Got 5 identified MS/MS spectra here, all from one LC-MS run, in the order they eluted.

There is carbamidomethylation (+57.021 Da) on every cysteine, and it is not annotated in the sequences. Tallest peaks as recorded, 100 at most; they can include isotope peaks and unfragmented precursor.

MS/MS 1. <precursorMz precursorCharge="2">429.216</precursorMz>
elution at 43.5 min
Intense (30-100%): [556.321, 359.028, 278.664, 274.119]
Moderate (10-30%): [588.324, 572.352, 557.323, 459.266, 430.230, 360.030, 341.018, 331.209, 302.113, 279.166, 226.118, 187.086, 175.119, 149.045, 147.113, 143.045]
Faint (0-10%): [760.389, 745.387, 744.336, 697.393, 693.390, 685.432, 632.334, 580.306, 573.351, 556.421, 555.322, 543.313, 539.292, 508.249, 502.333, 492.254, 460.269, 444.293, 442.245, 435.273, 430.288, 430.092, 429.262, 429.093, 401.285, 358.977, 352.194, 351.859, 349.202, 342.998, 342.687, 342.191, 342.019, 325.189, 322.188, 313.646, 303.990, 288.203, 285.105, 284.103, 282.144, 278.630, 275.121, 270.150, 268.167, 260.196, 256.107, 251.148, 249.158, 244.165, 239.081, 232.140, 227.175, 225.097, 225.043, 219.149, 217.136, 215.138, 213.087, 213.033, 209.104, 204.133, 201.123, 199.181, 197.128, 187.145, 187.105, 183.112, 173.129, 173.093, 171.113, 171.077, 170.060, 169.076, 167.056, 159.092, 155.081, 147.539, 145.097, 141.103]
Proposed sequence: DWPQVGR, near certain
Calculated mass: 856.4192 Da
Fragment assignments: Imm-W at 159.092; y1 at 175.119; y2 at 232.140; y5-NH3^2 at 270.150; a2 at 274.119; a2+i at 275.121; y5^2 at 278.664; y5^2+i at 279.166; b2-H2O at 284.103; b2-H2O+i at 285.105; b2 at 302.113; internal PQV at 325.189; y3 at 331.209; y4-NH3 at 442.245; y4 at 459.266; y4+i at 460.269; y5-NH3 at 539.292; y5 at 556.321; y5+i at 557.323

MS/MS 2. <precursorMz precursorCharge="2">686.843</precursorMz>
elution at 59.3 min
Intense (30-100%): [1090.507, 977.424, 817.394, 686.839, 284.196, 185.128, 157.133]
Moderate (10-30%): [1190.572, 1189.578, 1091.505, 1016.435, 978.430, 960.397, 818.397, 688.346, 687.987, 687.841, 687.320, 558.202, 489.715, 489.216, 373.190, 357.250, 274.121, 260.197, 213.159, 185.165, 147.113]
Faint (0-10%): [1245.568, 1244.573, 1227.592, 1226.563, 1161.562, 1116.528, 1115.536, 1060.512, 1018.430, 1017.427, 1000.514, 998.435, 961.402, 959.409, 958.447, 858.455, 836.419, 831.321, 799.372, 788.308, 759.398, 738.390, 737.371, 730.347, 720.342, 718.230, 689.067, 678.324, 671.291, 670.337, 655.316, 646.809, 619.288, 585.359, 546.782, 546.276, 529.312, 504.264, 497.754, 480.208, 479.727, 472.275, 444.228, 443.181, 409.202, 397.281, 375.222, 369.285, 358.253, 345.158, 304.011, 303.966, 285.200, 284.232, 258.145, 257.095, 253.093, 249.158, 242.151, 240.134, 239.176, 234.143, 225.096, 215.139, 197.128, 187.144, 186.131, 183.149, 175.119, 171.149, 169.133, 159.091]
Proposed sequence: KEDWNDIDPIK, very likely
Calculated mass: 1371.6670 Da
Fragment assignments: y1 at 147.113; Imm-W at 159.091; b2-H2O at 240.134; b2 at 258.145; y2 at 260.197; y3 at 357.250; y3+i at 358.253; y4 at 472.275; y5 at 585.359; precursor-NH3^2 at 678.324; precursor^2 at 686.839; y8 at 1000.514; b8 at 1016.435; y9 at 1115.536; b10 at 1226.563; y10 at 1244.573; y10+i at 1245.568
Probable co-eluting peptide: AIVICPTDEDLK [z=2] - b2 at 185.128; b3 at 284.196; y3 at 375.222; b4 at 397.281; y4 at 504.264; y6 at 720.342; y7 at 817.394; y8 at 977.424; y9 at 1090.507; y10 at 1189.578; b11 at 1227.592

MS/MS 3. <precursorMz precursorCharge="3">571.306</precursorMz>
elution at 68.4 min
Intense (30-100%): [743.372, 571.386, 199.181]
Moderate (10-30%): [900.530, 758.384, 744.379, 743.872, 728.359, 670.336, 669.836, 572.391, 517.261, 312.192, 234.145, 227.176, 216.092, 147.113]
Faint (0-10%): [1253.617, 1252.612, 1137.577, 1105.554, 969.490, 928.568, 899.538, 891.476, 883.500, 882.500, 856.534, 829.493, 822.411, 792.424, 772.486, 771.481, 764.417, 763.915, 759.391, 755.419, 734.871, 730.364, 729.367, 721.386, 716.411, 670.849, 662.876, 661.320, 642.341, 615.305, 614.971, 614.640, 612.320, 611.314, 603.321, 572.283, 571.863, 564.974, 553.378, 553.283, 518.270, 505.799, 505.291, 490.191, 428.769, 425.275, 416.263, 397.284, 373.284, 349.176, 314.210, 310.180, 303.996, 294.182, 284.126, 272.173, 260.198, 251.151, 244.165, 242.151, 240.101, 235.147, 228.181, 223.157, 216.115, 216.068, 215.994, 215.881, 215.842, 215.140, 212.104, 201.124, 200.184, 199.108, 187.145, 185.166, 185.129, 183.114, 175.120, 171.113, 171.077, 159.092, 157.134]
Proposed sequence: LIFPERIDPNPADSK, near certain
Calculated mass: 1710.8941 Da
Fragment assignments: y1 at 147.113; a2 at 199.181; a2+i at 200.184; b2 at 227.176; b2+i at 228.181; y2 at 234.145; y2+i at 235.147; internal PAD at 284.126; y3 at 349.176; y5 at 517.261; internal PERID at 611.314; internal PERID+i at 612.320; y12-NH3^2 at 661.320; y12^2 at 669.836; y12^2+i at 670.336; y7 at 728.359; y7+i at 729.367; y7+2i at 730.364; y13^2 at 743.372; y13^2+i at 743.872; y13^2+2i at 744.379

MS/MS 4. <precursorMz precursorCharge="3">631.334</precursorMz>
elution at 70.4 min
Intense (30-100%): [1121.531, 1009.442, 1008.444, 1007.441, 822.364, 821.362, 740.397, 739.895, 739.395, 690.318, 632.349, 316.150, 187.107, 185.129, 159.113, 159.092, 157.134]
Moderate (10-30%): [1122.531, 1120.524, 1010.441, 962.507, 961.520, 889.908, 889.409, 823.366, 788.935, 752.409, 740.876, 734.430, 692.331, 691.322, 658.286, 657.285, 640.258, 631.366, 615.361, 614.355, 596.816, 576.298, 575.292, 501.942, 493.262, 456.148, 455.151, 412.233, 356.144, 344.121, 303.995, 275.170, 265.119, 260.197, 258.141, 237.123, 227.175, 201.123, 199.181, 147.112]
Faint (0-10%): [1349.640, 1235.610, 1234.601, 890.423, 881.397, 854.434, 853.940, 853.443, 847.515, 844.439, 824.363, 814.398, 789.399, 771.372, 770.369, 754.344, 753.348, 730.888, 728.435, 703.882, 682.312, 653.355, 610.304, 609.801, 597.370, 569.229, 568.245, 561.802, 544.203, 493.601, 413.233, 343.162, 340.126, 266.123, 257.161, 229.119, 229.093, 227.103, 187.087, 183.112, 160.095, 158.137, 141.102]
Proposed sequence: SVEVPEEFQIHSHLLK, near certain
Calculated mass: 1890.9840 Da
Fragment assignments: y1 at 147.112; a2 at 159.113; b2 at 187.107; y2 at 260.197; b3 at 316.150; internal PEE at 356.144; y5 at 597.370; y12-NH3^2 at 730.888; y6 at 734.430; y12^2 at 739.395; y12^2+i at 739.895; y12^2+2i at 740.397; b7 at 770.369; b7+i at 771.372; y13^2 at 788.935; y14-H2O^2 at 844.439; y7 at 847.515; y14^2 at 853.443; y14^2+i at 853.940; y14^2+2i at 854.434

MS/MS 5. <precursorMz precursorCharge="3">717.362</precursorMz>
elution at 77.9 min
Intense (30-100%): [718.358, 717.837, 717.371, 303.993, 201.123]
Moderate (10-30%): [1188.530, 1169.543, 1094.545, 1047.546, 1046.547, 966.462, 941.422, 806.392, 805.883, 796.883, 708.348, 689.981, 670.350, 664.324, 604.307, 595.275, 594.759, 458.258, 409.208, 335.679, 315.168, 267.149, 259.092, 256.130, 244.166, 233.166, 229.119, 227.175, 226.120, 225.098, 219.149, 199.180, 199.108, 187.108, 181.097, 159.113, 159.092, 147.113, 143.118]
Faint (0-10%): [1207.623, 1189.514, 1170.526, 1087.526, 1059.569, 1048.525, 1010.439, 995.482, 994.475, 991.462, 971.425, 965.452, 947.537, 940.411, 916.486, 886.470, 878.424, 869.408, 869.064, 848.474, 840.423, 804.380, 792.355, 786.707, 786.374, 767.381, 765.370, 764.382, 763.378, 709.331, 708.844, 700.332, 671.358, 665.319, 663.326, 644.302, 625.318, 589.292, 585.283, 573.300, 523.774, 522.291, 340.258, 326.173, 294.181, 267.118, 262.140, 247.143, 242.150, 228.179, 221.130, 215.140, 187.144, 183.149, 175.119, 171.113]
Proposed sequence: DLPTIPGVTSPTGDEPPTEAR, very likely
Calculated mass: 2149.0539 Da
Fragment assignments: y1 at 175.119; a2 at 201.123; b2 at 229.119; b3 at 326.173; y6^2 at 335.679; b4-H2O at 409.208; b5-H2O at 522.291; y5 at 573.300; y11^2 at 585.283; y6 at 670.350; y6+i at 671.358; y16-H2O^2 at 796.883; y16^2 at 805.883; y16^2+i at 806.392; y9 at 971.425; y11 at 1169.543

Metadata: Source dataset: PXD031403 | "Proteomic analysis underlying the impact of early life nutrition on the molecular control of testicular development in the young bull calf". The origin of the sample is Bos taurus. Experimental condition: material: testes parenchyma. The peptides come from proteins digested with trypsin. Which instrument and fragmentation? Q Exactive and HCD.